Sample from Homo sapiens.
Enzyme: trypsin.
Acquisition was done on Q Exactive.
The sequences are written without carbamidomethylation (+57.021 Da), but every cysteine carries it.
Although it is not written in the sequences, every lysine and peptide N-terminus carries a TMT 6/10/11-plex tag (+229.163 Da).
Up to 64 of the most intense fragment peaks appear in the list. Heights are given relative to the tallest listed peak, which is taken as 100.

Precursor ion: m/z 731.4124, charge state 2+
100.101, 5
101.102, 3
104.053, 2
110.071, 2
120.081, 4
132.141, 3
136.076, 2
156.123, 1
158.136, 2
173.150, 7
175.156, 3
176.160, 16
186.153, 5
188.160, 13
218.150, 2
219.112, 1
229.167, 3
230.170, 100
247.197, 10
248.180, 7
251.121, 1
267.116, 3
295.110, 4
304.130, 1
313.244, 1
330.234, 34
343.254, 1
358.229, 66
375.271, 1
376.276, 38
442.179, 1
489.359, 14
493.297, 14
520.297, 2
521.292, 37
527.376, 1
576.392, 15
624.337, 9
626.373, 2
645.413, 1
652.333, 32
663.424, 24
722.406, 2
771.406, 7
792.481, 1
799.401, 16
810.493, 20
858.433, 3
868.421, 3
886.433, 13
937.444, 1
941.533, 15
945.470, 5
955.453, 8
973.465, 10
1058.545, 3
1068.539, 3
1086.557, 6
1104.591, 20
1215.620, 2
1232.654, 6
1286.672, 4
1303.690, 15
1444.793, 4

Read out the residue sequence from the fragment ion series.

Precursor m/z 731.4124, charge 2+, neutral mass 1460.810 Da.

y series read C-terminus first; origin at water plus a proton (19.018):
y1 376.276: +357.258 = K(+229.16)
y2 489.359: +113.083 = L/I
y3 576.392: +87.033 = S
y4 663.424: +87.032 = S
y5 810.493: +147.069 = F
y6 941.533: +131.040 = M
y7 1104.591: +163.058 = Y
Subtracting the last y ion from MH+: 357.23 = Q with the terminal +229.16

For the b series, read from the N-terminus and start from a proton (1.007):
b1 358.229: +357.222 = Q with the terminal +229.16
b2 521.292: +163.063 = Y
b3 652.333: +131.041 = M
b4 799.401: +147.068 = F
b5 886.433: +87.032 = S
b6 973.465: +87.032 = S
b7 1086.557: +113.092 = L/I
MH+ - H2O - last b ion: 357.25 = K(+229.16)

Peptide: QYMFSSLK | calculated mass: 1460.810 Da. The ladders do not distinguish L from I.

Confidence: firm
Peak annotations: 104.053: Imm-M; 120.081: Imm-F; 136.076: Imm-Y; 230.170: cleaved tag; 267.116: int YM-CO; 295.110: int YM; 330.234: a1; 358.229: b1; 376.276: y1; 442.179: int YMF; 489.359: y2; 493.297: a2; 521.292: b2; 576.392: y3; 624.337: a3; 645.413: y4-H2O; 652.333: b3; 663.424: y4; 722.406: precursor-H2O(2+); 771.406: a4; 792.481: y5-H2O; 799.401: b4; 810.493: y5; 858.433: a5; 868.421: b5-H2O; 886.433: b5; 941.533: y6; 945.470: a6; 955.453: b6-H2O; 973.465: b6; 1068.539: b7-H2O; 1086.557: b7; 1104.591: y7